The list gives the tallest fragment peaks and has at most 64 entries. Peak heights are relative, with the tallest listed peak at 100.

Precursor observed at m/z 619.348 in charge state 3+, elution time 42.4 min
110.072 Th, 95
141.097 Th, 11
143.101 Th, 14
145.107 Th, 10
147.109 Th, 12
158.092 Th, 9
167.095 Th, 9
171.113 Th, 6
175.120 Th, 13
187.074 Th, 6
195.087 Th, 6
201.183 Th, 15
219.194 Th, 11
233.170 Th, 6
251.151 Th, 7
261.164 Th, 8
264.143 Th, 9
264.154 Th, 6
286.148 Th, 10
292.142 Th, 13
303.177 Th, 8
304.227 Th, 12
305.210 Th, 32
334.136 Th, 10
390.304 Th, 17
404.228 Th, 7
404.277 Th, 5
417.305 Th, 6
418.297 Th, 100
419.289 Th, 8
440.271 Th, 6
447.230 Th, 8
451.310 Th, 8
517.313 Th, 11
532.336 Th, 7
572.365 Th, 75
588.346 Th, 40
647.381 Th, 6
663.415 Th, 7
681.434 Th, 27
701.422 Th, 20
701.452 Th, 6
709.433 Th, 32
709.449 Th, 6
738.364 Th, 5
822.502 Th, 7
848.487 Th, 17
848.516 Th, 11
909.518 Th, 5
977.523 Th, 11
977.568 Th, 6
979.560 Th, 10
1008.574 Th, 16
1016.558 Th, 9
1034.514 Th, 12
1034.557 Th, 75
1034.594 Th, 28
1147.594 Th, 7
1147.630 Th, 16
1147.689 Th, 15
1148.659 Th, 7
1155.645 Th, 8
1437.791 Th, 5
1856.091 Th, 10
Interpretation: (+304.21)-LPGHLGEFLALTGAR
P(correct): 99%
Formula: C78[13C]7H138N23[15N]O22
Theoretical neutral mass: 1855.0623 Da
Bonds covered: 12 of 14
Precursor neutral mass: 1855.022 Da
Order not shown by the fragments: P2-G3, G13-A14
Ion assignments: 418.297 b_1, 110.072 immonium H, 1034.557 y_10, 572.365 b_3, 588.346 y_6, 709.433 b_4, 305.210 intact tag, 681.434 a_4, 701.422 y_7, 848.487 y_8, 390.304 a_1, 1008.574 b_7, 1147.630 y_11, 175.120 y_1, 292.142 int. PGH, 977.523 y_9, 517.313 y_5, 286.148 y_3-NH3, 158.092 y_1-NH3, 1016.558 y_10-H2O, 303.177 y_3, 1155.645 b_8, 404.228 y_4, 251.151 int. HL, 822.502 b_5, 171.113 int. LG, 195.087 int. GH, 440.271 b_6++

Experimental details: This sample is of Arachis hypogaea origin. Cleavage enzyme: trypsin. MS instrument: TripleTOF 5600.